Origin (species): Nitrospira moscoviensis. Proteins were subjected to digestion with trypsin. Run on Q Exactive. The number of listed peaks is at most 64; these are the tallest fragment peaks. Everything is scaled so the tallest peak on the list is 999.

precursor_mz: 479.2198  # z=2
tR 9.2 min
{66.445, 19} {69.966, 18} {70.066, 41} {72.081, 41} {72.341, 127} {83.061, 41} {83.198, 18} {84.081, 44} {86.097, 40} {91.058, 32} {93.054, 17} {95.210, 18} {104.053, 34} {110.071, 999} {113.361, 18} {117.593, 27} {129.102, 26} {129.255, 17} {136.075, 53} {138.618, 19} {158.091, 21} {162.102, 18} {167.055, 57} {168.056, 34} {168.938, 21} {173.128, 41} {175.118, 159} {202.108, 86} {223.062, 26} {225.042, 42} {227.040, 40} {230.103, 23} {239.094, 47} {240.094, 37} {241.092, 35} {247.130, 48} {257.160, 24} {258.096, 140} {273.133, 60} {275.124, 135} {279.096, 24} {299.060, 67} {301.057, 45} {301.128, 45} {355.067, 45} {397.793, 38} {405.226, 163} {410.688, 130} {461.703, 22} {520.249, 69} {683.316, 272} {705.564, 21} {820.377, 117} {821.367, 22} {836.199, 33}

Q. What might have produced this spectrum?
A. HHYDMVR (confidence 99%)

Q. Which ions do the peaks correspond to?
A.
- y1 +R, 175.118
- y3 +MV, 405.226
- y4 +D, 520.249
- y5 +Y, 683.316
- y6 +H, 820.377
- y6^2, 410.688
- b2 +HH, 275.124
- y1-NH3, 158.091
- y2-NH3, 257.160
- a2, 247.130
- internal HY-CO, 273.133
- internal YD, 279.096
- internal HY, 301.128
- imm(V), 72.081
- imm(M), 104.053
- imm(H), 110.071
- imm(Y), 136.075